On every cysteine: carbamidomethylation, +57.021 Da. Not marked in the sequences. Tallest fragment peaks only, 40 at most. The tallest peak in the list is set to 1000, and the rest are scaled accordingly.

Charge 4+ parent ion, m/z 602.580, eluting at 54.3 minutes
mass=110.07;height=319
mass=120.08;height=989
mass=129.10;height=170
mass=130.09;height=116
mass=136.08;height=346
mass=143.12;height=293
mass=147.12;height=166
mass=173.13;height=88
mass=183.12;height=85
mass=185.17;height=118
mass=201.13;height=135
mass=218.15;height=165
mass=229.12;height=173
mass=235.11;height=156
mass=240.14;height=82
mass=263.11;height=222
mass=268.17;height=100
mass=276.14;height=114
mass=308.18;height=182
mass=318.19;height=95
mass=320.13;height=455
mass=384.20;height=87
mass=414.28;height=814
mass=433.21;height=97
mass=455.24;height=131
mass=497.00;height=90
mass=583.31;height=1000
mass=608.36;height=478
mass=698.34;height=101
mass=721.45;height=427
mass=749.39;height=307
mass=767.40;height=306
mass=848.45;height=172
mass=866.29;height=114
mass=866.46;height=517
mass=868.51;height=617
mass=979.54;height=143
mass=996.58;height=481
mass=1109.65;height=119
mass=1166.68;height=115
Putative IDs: {"GLHFQPSVLDFGIQFLGHPVAK": "90%"}
Chemical formula: C115H171N29O28 | Intensity explained: 87% | Backbone bonds with an ion: 15 of 21 | From protein: Transmembrane protein 131-like (TMEM131L, A2VDJ0) | Residues: 90-111 | Stretches of unproven order: G1-H3, P6-S7, D10-F11, G17-H18, P19-V20
What each peak is: y1 at 147.12 | y2 at 218.15 | y4 at 414.28 | y6 at 608.36 | y7 at 721.45 | y8 at 868.51 | y9 at 996.58 | y10 at 1109.65 | y11 at 1166.68 | b3 at 308.18 | b4 at 455.24 | b5 at 583.31 | b7 at 767.40 | b7++ at 384.20 | b8 at 866.46 | b9 at 979.54 | y1-H2O at 129.10 | y1-NH3 at 130.09 | y2-NH3 at 201.13 | b7-H2O at 749.39 | b8-H2O at 848.45 | a2 at 143.12 | int LD at 229.12 | int PVA at 268.17 | int FQ at 276.14 | int FGI at 318.19 | int DFG at 320.13 | int LDFG at 433.21 | Imm-H at 110.07 | Imm-F at 120.08

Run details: Taxon: Homo sapiens. Peptides were produced with trypsin as the protease. Fragmentation technique: HCD.